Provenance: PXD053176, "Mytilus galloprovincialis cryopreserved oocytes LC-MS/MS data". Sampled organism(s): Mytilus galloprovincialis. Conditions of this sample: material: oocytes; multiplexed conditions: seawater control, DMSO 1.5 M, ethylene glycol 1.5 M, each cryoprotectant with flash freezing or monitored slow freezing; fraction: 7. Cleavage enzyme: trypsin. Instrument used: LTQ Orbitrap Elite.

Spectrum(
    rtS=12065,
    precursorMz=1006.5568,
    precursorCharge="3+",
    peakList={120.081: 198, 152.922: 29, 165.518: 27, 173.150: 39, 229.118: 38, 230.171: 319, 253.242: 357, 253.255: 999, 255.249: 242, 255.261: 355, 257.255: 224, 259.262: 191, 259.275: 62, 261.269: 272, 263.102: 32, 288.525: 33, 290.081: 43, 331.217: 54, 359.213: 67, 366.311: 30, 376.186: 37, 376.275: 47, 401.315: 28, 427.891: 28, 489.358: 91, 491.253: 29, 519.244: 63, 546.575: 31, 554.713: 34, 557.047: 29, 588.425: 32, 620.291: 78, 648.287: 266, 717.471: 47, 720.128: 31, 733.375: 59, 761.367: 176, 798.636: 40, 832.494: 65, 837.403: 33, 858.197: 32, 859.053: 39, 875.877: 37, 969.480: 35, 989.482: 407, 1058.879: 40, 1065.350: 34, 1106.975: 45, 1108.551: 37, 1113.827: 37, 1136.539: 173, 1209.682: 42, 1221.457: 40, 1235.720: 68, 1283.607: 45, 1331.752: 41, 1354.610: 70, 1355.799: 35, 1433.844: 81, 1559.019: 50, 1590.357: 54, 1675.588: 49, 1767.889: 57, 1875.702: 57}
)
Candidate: (+229.16)-EC(+57.02)EIIDFFFPSTLK(+229.16)DEVLK(+229.16) (99%)
Calculated monoisotopic mass: 3016.6440 Da; Precursor mass error: +1.5 ppm; Protein match: Small ribosomal subunit protein uS5 (MGAL_10B072750, A0A8B6HN22); Protein positions: 134-152; Organism: Mytilus galloprovincialis
Interpreted peaks:
- 376.275: y1
- 489.358: y2
- 588.425: y3
- 717.471: y4
- 832.494: y5
- 359.213: b1
- 519.244: b2
- 648.287: b3
- 761.367: b4
- 989.482: b6
- 1136.539: b7
- 1283.607: b8
- 331.217: a1
- 491.253: a2
- 620.291: a3
- 733.375: a4
- 1108.551: a7
- 376.186: internal IDF
- 120.081: imm. F
- 230.171: whole tag